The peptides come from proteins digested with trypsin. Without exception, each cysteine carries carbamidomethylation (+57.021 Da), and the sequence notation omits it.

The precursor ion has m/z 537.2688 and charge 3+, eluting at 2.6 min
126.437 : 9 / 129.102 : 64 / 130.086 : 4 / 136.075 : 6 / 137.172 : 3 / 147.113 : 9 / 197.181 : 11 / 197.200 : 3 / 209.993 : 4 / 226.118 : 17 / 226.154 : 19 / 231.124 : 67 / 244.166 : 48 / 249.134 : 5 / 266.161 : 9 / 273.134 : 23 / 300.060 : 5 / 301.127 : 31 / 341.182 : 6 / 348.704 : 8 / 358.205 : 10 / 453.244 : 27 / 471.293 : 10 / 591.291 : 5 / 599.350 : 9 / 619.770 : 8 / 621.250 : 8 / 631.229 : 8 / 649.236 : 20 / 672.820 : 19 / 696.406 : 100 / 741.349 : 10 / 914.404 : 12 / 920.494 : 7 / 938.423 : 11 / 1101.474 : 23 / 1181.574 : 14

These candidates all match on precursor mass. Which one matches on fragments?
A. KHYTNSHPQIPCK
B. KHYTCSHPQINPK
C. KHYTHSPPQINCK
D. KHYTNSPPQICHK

B fits best. The b and y ion matches total 6 for A, 14 for B, 6 for C and 6 for D.

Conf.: confident, 99%
Interpreted peaks:
  129.102 y1-18
  130.086 y1-17
  136.075 immonium Y
  147.113 y1
  226.118 PQ internal
  226.154 y2-18
  244.166 y2
  249.134 b2-17
  266.161 b2
  273.134 HY-28 internal
  301.127 HY internal
  341.182 y3-17
  348.704 y6(2+)
  358.205 y3
  453.244 PQIN internal
  471.293 y4
  591.291 y10(2+)
  599.350 y5
  672.820 y11(2+)
  696.406 y6
  741.349 y12(2+)
  914.404 b7
  920.494 y8
  1181.574 y10